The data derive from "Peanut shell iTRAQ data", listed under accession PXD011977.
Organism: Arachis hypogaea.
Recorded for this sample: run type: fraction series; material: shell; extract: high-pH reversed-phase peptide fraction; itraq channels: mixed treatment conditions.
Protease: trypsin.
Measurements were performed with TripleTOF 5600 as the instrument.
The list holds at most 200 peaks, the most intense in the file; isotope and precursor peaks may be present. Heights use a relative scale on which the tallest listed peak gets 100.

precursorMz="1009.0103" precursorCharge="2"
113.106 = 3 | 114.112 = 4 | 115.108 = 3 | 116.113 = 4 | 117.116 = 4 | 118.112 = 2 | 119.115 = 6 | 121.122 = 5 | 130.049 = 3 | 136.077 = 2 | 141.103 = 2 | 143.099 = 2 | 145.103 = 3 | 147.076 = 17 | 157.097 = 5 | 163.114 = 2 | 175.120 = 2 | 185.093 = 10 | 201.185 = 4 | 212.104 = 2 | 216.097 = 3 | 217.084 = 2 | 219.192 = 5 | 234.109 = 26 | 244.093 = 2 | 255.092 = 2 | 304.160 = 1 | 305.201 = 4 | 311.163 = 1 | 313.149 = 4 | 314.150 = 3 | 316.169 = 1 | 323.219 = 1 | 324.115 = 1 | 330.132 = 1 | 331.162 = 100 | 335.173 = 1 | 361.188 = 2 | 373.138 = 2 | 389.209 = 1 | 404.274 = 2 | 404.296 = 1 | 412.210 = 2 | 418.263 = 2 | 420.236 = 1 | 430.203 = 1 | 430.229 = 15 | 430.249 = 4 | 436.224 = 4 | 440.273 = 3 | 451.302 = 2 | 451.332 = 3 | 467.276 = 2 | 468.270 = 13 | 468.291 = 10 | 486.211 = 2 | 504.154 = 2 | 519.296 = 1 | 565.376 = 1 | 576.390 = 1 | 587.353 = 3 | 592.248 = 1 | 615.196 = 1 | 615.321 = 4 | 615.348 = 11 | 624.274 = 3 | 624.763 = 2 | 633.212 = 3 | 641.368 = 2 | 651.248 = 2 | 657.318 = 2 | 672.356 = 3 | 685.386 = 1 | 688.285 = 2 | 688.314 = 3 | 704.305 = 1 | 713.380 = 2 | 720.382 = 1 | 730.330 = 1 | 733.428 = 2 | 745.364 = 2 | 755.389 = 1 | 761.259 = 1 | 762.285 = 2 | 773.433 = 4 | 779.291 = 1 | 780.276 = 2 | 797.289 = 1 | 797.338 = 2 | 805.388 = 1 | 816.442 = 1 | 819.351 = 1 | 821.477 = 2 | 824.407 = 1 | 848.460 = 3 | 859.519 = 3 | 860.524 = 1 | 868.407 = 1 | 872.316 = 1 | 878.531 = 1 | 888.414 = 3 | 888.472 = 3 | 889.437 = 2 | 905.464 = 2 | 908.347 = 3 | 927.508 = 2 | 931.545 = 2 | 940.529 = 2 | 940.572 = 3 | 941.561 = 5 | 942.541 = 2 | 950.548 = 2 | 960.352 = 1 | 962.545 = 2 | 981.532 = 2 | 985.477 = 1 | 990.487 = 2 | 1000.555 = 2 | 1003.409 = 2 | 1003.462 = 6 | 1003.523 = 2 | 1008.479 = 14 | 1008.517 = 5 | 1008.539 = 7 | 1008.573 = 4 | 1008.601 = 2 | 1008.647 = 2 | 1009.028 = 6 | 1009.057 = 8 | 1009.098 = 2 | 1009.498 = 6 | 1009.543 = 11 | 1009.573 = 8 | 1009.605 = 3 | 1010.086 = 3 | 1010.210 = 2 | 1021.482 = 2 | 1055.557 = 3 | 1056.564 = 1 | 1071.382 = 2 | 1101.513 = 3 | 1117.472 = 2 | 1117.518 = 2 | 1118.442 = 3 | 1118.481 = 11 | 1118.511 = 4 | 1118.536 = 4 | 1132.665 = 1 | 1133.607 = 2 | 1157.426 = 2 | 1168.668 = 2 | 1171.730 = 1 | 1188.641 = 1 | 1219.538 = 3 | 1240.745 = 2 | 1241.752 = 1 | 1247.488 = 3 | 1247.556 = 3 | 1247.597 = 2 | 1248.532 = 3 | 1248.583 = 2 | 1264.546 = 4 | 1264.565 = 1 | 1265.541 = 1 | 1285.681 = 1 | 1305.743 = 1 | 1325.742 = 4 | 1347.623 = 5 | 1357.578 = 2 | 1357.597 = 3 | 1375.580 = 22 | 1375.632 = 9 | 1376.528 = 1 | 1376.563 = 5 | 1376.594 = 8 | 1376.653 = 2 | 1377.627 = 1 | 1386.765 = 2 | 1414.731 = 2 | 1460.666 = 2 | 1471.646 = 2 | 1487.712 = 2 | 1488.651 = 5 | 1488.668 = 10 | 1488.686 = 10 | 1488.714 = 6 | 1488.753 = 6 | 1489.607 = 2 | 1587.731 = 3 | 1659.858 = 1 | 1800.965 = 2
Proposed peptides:
  (itraq8)-YFGTDDDEQLVVPSQ [0.99]
Modified residues: an iTRAQ 8-plex tag on the N-terminus
Chemical formula: C82[13C]7H133N20[15N]O32
Monoisotopic mass: 2015.9631 Da
Precursor mass error: +21.3 ppm
Share of listed intensity explained: 43%
Precursor neutral mass: 2016.006 Da
Marked peaks: 113.106 (reporter ion); 114.112 (reporter ion); 115.108 (reporter ion); 116.113 (reporter ion); 117.116 (reporter ion); 118.112 (reporter ion); 119.115 (reporter ion); 121.122 (reporter ion); 130.049 (y1-NH3); 136.077 (imm Y); 147.076 (y1); 157.097 (internal PS-CO); 185.093 (internal PS); 216.097 (y2-H2O); 217.084 (y2-NH3); 234.109 (y2); 313.149 (y3-H2O); 331.162 (y3); 412.210 (y4-H2O); 430.229 (y4); 440.273 (a1); 468.270 (b1); 587.353 (a2); 615.348 (b2); 672.356 (b3); 755.389 (b4-H2O); 1003.462 (b6); 1118.481 (b7); 1219.538 (a8); 1247.556 (b8); 1357.578 (b9-H2O); 1375.580 (b9); 1471.646 (b10-NH3); 1488.686 (b10); 1587.731 (b11)